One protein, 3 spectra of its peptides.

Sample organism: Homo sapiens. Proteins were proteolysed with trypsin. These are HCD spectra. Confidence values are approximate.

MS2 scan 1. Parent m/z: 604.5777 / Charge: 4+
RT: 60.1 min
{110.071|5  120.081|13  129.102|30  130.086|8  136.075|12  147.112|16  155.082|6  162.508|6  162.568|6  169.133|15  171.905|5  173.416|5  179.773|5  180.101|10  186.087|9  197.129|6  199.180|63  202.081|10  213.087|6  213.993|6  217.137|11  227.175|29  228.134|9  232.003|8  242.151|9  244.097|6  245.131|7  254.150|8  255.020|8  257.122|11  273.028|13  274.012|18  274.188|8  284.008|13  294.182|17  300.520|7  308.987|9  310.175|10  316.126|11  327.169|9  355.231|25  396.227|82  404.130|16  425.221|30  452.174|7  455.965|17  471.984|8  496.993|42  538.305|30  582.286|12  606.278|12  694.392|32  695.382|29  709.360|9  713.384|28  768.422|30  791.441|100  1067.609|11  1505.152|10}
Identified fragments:
| m/z | ion |
|---|---|
| 147.112 | y1 |
| 294.182 | y2 |
| 425.221 | y3 |
| 538.305 | y4 |
| 694.392 | y6 |
| 791.441 | y7 |
| 396.227 | y7(2+) |
| 227.175 | b2 |
| 355.231 | b3 |
| 713.384 | b6 |
| 1067.609 | b9 |
| 129.102 | y1-H2O |
| 130.086 | y1-NH3 |
| 199.180 | a2 |
| 155.082 | internal-PG |
| 202.081 | internal-NS |
| 217.137 | internal-IM-CO |
| 228.134 | internal-IN |
| 242.151 | internal-IQ |
| 245.131 | internal-IM |
| 254.150 | internal-PGV |
| 257.122 | internal-QQ |
| 316.126 | internal-NSN |
| 120.081 | immonium F |
Peptide call: IIQQETLQLINSNEPGVIMFK
Confidence: 0.99

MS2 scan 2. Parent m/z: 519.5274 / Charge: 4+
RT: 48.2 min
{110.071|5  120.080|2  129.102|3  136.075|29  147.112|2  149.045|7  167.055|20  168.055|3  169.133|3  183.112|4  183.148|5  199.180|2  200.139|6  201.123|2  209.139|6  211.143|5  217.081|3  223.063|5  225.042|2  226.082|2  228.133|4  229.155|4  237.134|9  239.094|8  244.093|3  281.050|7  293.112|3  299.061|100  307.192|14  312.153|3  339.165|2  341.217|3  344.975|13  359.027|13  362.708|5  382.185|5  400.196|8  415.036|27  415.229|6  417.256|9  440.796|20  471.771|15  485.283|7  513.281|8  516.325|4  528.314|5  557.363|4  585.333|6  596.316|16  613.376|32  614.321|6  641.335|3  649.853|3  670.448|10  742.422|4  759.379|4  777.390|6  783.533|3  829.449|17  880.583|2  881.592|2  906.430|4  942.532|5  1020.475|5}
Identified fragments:
| m/z | ion |
|---|---|
| 147.112 | y1 |
| 417.256 | y4 |
| 516.325 | y5 |
| 613.376 | y6 |
| 307.192 | y6(2+) |
| 742.422 | y7 |
| 829.449 | y8 |
| 415.229 | y8(2+) |
| 942.532 | y9 |
| 471.771 | y9(2+) |
| 528.314 | y10(2+) |
| 585.333 | y11(2+) |
| 649.853 | y12(2+) |
| 237.134 | b2 |
| 400.196 | b3 |
| 513.281 | b4 |
| 614.321 | b5 |
| 777.390 | b6 |
| 906.430 | b7 |
| 1020.475 | b8 |
| 129.102 | y1-H2O |
| 362.708 | y7-H2O(2+) |
| 641.335 | y12-NH3(2+) |
| 382.185 | b3-H2O |
| 596.316 | b5-H2O |
| 759.379 | b6-H2O |
| 209.139 | a2 |
| 485.283 | a4 |
| 183.112 | internal-LS-H2O |
| 200.139 | internal-NL-CO |
| 201.123 | internal-LS |
| 217.081 | internal-SE |
| 226.082 | internal-EN-H2O |
| 228.133 | internal-NL |
| 244.093 | internal-EN |
| 293.112 | internal-YE |
| 341.217 | internal-NLL |
| 110.071 | immonium H |
| 136.075 | immonium Y |
Peptide call: HVYLTYENLLSEPVGGRK
Confidence: 0.99

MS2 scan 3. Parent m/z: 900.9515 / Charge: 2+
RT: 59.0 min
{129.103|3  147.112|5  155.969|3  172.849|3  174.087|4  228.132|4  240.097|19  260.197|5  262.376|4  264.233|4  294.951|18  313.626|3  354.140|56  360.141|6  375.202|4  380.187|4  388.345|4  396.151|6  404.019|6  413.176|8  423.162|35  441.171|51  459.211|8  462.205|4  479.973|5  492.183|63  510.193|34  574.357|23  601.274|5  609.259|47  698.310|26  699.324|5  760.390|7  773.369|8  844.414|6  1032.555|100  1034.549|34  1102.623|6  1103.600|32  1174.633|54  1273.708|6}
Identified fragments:
| m/z | ion |
|---|---|
| 147.112 | y1 |
| 260.197 | y2 |
| 574.357 | y5 |
| 1032.555 | y9 |
| 1103.600 | y10 |
| 1174.633 | y11 |
| 1273.708 | y12 |
| 240.097 | b2 |
| 354.140 | b3 |
| 441.171 | b4 |
| 698.310 | b7 |
| 129.103 | y1-H2O |
| 423.162 | b4-H2O |
| 510.193 | b5-H2O |
| 609.259 | b6-H2O |
| 413.176 | a4 |
| 228.132 | internal-NI |
| 360.141 | internal-PMM |
| 459.211 | internal-PMMV |
Peptide call: (-17.03)-QQNSSVAAPMMVSNILK
Confidence: 0.99

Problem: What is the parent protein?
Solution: Mediator of RNA polymerase II transcription subunit 14 (MED14, O60244).

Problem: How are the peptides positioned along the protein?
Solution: HVYLTYENLLSEPVGGRK (744-761), IIQQETLQLINSNEPGVIMFK (1223-1243), QQNSSVAAPMMVSNILK (1404-1420).

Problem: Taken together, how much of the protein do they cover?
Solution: They cover 4% of the protein, 56 of its 1454 residues.